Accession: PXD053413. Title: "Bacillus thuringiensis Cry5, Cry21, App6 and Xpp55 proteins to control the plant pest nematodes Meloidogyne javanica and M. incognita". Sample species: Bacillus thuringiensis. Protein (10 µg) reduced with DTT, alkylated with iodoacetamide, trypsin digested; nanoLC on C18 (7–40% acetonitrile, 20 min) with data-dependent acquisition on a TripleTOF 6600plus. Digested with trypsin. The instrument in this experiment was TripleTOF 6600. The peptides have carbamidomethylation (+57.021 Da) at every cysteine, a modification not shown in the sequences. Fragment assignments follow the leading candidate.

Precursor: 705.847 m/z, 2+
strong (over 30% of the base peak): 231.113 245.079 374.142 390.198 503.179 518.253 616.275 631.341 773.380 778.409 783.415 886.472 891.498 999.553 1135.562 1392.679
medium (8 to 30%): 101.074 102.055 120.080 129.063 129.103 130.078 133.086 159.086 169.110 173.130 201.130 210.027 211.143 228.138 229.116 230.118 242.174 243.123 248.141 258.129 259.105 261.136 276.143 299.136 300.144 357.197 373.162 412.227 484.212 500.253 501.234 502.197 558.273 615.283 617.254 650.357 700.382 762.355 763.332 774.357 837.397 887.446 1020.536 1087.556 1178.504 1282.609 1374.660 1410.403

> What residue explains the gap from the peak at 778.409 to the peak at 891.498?
gap=113.089; residue=leucine or isoleucine (L/I); residue mass=113.084

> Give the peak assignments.
390.198: y3
518.253: y4
631.341: y5
778.409: y6
891.498: y7
1020.536: y8
1282.609: y10
1135.562: b9
129.103: y1-H2O
500.253: y4-H2O
501.234: y4-NH3
259.105: b2-NH3
374.142: b3-NH3
502.197: b4-H2O
503.179: b4-NH3
615.283: b5-H2O
762.355: b6-H2O
763.332: b6-NH3
248.141: a2
245.079: internal DE
102.055: immonium E
120.080: immonium F

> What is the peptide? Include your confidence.
QFDELFLQNEK [99%]